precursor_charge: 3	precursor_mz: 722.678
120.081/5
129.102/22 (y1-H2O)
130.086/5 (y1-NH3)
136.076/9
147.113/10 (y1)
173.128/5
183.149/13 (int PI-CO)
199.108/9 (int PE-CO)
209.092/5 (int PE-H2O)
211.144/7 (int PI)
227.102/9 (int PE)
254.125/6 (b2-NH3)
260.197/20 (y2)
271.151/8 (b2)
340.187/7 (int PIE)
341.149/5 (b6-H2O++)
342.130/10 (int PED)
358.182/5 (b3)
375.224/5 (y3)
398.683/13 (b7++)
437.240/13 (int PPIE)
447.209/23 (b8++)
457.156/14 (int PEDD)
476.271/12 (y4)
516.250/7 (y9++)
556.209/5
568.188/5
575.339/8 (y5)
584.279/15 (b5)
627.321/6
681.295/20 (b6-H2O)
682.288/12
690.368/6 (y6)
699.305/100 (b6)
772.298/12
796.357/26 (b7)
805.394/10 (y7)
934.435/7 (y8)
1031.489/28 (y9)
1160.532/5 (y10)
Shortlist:
  NRSPEDPPIEPEDDVTDLK: secure
Elemental formula: C91H144N24O37; Monoisotopic mass: 2165.0124 Da; Share of listed intensity explained: 89%; Bonds covered: 16 of 18; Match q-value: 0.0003; Precursor neutral mass: 2165.012 Da

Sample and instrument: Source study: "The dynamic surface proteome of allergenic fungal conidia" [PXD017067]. Sample conditions: organism: Alternaria alternata; material: resting conidia. Digestion enzyme: trypsin. The mass spectrometer was Q Exactive.